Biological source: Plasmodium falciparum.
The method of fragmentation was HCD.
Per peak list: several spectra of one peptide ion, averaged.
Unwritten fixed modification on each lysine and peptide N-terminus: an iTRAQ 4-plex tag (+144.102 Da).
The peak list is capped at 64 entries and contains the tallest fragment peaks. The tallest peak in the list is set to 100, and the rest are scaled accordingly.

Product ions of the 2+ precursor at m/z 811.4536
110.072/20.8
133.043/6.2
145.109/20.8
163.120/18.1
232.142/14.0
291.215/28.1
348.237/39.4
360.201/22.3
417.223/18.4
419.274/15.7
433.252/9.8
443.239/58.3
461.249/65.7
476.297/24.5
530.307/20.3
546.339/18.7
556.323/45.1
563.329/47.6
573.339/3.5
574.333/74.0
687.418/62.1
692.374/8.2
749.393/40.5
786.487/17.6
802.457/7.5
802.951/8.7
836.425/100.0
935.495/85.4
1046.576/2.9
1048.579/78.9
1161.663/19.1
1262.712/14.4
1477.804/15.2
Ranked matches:
#1 SQTIIVSGESGAGK (confidence 0.99)
Formula: C63[13C]6H120N18[15N]2O24 | Theoretical neutral mass: 1620.8926 Da | Bonds covered: 13 of 13 | Protein: Myosin-A (MyoA, Q8IDR3) | Taxon: Plasmodium falciparum | Order not shown by the fragments: none
Interpreted peaks: 836.425 -> y8; 935.495 -> y9; 1048.579 -> y10; 574.333 -> b4; 461.249 -> b3; 687.418 -> b5; 443.239 -> b3-H2O; 563.329 -> y5; 556.323 -> b4-H2O; 749.393 -> y7; 348.237 -> y2; 291.215 -> y1; 476.297 -> y4; 360.201 -> b2; 145.109 -> whole tag; 1161.663 -> y11; 546.339 -> a4; 786.487 -> b6; 419.274 -> y3; 1262.712 -> y12; 232.142 -> b1; 433.252 -> a3; 802.951 -> prec-H2O^2+i; 692.374 -> y6; 802.457 -> prec-H2O^2